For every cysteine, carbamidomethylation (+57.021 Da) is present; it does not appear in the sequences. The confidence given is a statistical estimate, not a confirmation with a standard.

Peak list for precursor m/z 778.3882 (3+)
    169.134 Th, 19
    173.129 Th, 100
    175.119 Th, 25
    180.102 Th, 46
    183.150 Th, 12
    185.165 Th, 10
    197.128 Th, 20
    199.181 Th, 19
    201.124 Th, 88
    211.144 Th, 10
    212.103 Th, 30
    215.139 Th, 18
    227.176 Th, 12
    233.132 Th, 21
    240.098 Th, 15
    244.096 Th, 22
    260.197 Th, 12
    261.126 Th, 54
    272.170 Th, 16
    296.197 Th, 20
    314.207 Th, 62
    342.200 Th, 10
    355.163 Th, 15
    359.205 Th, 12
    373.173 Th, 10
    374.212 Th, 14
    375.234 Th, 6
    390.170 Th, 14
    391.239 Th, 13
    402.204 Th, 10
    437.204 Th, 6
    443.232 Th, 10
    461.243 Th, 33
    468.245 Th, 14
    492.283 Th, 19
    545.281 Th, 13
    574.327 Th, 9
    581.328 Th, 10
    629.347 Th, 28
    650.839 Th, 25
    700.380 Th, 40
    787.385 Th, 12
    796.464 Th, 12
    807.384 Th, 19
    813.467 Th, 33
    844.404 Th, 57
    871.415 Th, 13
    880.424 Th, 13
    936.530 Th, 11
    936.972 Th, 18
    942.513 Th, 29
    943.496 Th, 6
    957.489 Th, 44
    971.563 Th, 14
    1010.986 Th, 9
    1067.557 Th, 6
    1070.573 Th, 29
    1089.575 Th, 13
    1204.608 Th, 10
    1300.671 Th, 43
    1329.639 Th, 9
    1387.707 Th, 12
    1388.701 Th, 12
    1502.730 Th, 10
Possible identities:
* SLLM[Oxidation]LEQDSPNFELAHTMLK (99%)
PTMs: oxidation on M4; Monoisotopic mass: 2332.1443 Da; Mass error: -0.7 ppm; Explained intensity: 61%; Protein's organism: Myxococcus xanthus; Order not shown by the fragments: S1-L2, E6-Q7, P10-N11, L19-K20
Peak identities: 260.197 [y(2)+], 391.239 [y(3)+], 492.283 [y(4)+], 629.347 [y(5)+], 700.380 [y(6)+], 813.467 [y(7)+], 942.513 [y(8)+], 1089.575 [y(9)+], 1300.671 [y(11)+], 650.839 [y(11)++], 1387.707 [y(12)+], 1502.730 [y(13)+], 880.424 [y(15)++], 936.972 [y(16)++], 201.124 [b(2)+], 314.207 [b(3)+], 461.243 [b(4)+], 574.327 [b(5)+], 374.212 [y(3)-NH3+], 807.384 [y(14)-NH3++], 871.415 [y(15)-H2O++], 296.197 [b(3)-H2O+], 443.232 [b(4)-H2O+], 173.129 [a(2)+], 199.181 [int. LL-CO], 212.103 [int. PN], 227.176 [int. LL], 233.132 [int. LM[Oxidation]-CO], 261.126 [int. LM[Oxidation]], 390.170 [int. M[Oxidation]LE], 1388.701 [y(12)+ iso1]

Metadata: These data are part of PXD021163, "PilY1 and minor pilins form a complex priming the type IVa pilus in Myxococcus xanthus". The sample derives from Myxococcus xanthus DK 1622. Experimental condition: strain: DK1622 derivative. Proteins were subjected to digestion with trypsin. Spectra from Q Exactive.